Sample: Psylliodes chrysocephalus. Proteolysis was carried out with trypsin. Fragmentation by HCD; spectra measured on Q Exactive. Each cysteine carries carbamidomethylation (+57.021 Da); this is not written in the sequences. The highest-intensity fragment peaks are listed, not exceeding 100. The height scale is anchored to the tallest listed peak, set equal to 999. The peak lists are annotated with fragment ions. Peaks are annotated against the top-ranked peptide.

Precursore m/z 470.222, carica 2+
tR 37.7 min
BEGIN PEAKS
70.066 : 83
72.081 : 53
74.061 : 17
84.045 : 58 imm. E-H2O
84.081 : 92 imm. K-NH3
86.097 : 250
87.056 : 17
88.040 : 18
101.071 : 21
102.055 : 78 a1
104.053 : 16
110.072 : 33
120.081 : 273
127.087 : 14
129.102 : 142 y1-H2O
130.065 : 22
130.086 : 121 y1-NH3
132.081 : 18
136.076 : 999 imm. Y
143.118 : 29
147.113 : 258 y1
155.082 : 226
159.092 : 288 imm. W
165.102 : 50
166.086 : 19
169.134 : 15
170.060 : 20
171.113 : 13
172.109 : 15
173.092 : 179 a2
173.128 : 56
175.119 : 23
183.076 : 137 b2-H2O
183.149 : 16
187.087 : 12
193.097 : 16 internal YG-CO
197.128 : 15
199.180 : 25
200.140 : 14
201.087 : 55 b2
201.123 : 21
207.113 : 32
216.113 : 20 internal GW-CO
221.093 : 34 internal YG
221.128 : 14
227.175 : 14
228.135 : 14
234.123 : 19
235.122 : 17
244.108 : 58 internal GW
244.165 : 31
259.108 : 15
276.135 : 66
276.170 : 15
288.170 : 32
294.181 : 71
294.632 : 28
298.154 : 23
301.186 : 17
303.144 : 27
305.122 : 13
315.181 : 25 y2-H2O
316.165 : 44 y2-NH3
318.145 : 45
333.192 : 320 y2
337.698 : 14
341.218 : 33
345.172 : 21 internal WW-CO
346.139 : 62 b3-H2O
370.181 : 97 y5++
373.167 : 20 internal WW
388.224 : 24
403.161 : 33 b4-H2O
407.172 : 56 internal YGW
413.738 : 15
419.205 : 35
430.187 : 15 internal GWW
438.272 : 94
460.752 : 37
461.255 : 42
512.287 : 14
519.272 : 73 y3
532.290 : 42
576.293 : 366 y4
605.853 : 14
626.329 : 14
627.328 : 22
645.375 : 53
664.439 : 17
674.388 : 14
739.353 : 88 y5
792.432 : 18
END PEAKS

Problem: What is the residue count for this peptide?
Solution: The peptide is 7 residues long.

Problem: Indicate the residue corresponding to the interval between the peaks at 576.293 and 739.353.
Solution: The observed gap, 163.060, agrees with the residue mass of tyrosine (Y), 163.063.

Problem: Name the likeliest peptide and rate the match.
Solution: EAYGWWK (confidence 0.99)